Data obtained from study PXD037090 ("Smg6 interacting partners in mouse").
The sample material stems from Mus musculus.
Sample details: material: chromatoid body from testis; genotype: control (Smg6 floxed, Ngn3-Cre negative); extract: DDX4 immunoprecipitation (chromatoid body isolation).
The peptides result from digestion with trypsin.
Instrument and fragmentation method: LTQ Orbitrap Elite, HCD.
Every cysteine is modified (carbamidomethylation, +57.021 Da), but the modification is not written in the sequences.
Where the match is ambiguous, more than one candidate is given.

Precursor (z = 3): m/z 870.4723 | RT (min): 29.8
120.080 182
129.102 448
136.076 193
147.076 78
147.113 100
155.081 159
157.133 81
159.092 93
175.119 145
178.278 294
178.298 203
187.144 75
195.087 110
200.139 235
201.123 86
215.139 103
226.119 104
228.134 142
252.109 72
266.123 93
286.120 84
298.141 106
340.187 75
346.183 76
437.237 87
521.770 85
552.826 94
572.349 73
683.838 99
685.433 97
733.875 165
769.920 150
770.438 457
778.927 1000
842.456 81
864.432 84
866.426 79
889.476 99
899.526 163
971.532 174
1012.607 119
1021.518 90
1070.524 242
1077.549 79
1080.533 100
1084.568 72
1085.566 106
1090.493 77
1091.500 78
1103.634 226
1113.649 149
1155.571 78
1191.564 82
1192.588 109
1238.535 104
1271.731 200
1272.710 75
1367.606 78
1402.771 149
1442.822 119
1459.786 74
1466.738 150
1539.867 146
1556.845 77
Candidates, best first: {"PQTDKQVCIPPELPELLKQFTK": "60%", "other": "40%"}
Observed mass: 2608.395 Da
Peaks accounted for:
120.080 182 = imm. F
129.102 448 = y1-H2O
136.076 193 = none
147.076 78 = none
147.113 100 = y1
155.081 159 = none
157.133 81 = none
159.092 93 = none
175.119 145 = none
178.278 294 = none
178.298 203 = none
187.144 75 = none
195.087 110 = none
200.139 235 = none
201.123 86 = none
215.139 103 = none
226.119 104 = b2
228.134 142 = none
252.109 72 = none
266.123 93 = none
286.120 84 = none
298.141 106 = none
340.187 75 = none
346.183 76 = none
437.237 87 = none
521.770 85 = none
552.826 94 = none
572.349 73 = none
683.838 99 = none
685.433 97 = none
733.875 165 = none
769.920 150 = none
770.438 457 = y13(2+)
778.927 1000 = none
842.456 81 = none
864.432 84 = none
866.426 79 = none
889.476 99 = none
899.526 163 = none
971.532 174 = none
1012.607 119 = none
1021.518 90 = none
1070.524 242 = b9
1077.549 79 = none
1080.533 100 = none
1084.568 72 = none
1085.566 106 = none
1090.493 77 = none
1091.500 78 = none
1103.634 226 = y9
1113.649 149 = none
1155.571 78 = none
1191.564 82 = none
1192.588 109 = none
1238.535 104 = none
1271.731 200 = none
1272.710 75 = none
1367.606 78 = none
1402.771 149 = none
1442.822 119 = y12
1459.786 74 = none
1466.738 150 = none
1539.867 146 = y13
1556.845 77 = none